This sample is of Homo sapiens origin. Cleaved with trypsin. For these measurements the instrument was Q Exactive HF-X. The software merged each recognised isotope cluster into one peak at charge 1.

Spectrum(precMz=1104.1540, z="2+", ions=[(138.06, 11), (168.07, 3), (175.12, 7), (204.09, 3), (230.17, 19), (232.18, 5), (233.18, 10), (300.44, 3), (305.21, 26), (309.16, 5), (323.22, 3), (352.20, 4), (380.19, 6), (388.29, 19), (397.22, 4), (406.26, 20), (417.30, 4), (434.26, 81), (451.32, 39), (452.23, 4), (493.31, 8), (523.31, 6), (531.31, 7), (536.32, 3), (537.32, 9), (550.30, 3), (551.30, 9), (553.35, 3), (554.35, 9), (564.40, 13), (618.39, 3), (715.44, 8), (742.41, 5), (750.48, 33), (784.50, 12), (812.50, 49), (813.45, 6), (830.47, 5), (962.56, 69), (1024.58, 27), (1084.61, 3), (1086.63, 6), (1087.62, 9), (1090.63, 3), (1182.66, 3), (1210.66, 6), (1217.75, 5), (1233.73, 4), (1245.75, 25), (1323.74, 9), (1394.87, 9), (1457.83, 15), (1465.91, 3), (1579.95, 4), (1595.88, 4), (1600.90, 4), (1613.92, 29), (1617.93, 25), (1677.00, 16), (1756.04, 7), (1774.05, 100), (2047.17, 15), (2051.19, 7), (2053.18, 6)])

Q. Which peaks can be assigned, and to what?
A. y1 (451.32), y2 (564.40), y3 (750.48), y5 (962.56), y6 (1394.87), y7 (1465.91), y8 (1579.95), y9 (1677.00), y10 (1774.05), b1 (434.26), b2 (531.31), b4 (742.41), b5 (813.45), b6 (1245.75), b8 (1457.83), y10-H2O (1756.04), a1 (406.26), a6 (1217.75), internal-PPN (309.16), internal-PPNA (380.19), internal-NAK[TMTpro] (618.39), internal-PNAK[TMTpro] (715.44), internal-PPNAK[TMTpro] (812.50), intact tag (305.21)

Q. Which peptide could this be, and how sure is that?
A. [TMTpro]-EPPNAK[TMTpro]PDWLK[TMTpro]
Confidence: very strong, 99%

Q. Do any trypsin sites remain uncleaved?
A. No, none.

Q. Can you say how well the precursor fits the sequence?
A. The mass error is +0.1 ppm, as the calculated m/z is 1104.1539.

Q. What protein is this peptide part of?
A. NADH dehydrogenase [ubiquinone] 1 subunit C1, mitochondrial (NDUFC1, O43677), residues 33 to 43.